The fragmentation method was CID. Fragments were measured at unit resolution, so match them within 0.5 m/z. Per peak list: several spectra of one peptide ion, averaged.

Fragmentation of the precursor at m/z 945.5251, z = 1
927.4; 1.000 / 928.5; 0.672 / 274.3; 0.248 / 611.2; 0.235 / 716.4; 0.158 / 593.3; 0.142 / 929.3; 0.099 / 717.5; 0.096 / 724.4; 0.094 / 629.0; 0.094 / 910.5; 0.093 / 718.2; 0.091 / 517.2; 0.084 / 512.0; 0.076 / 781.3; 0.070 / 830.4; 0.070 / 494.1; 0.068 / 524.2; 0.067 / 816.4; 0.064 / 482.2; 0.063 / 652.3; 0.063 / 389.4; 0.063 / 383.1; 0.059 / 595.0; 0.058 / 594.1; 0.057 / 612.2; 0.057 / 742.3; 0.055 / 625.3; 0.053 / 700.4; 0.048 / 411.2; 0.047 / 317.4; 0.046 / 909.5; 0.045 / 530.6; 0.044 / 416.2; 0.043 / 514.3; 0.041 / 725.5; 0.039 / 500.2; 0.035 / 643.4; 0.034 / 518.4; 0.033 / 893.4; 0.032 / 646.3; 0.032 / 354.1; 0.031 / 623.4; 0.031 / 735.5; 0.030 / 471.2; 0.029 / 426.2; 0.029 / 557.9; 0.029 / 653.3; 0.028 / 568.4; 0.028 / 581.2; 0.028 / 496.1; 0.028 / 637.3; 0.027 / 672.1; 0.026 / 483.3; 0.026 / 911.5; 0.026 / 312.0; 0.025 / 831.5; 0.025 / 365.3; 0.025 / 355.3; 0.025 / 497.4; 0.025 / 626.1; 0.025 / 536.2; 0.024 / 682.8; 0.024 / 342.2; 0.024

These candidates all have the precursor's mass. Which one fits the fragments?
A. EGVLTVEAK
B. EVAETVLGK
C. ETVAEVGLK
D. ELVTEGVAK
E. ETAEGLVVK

(B)
The b and y ion matches total 2 for A, 9 for B, 5 for C, 4 for D and 2 for E.

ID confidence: almost certain, 99%
Annotated peaks:
517.2: y5
611.2: b6-18
612.2: b6-18+i
629.0: b6
724.4: b7-18
725.5: b7-18+i
927.4: precursor-18